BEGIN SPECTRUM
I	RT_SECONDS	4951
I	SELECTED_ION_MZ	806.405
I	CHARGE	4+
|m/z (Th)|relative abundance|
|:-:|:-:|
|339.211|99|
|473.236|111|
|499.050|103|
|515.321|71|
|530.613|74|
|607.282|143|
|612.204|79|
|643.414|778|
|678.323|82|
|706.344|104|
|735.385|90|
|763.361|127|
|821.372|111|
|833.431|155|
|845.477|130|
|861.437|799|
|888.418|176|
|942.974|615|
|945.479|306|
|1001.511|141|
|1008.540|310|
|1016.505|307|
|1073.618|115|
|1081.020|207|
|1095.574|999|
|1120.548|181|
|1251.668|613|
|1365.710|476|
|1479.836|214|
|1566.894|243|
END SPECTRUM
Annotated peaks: 643.414 y6, 845.477 y8 +SD, 1008.540 y9 +Y, 1095.574 y10 +S, 1251.668 y12 +GV, 1365.710 y13 +N, 861.437 y17²⁺, 942.974 y18²⁺ +Y, 1016.505 y19²⁺ +F, 1081.020 y20²⁺ +E, 607.282 b5, 706.344 b6 +V, 763.361 b7 +G, 945.479 b9-H2O
Top candidate: YSVEQVGVTVEFYGGELNGVSYSDPATVKK (prob. 0.90)
Chemical formula: C145H220N34O49
Bonds covered: 13 of 29
Protein: Photosystem II CP47 reaction center protein (psbB, P56777)
Position in protein: 390-419
Taxon: Arabidopsis thaliana
Order not shown by the fragments: Y1-Q5, V8-V10, G14-L17, G19-V20, S23-D24, P25-K30

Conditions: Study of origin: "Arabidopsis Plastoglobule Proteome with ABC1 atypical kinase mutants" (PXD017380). Species sampled: Arabidopsis thaliana. The proteins had been digested by trypsin. Data were collected on Q Exactive.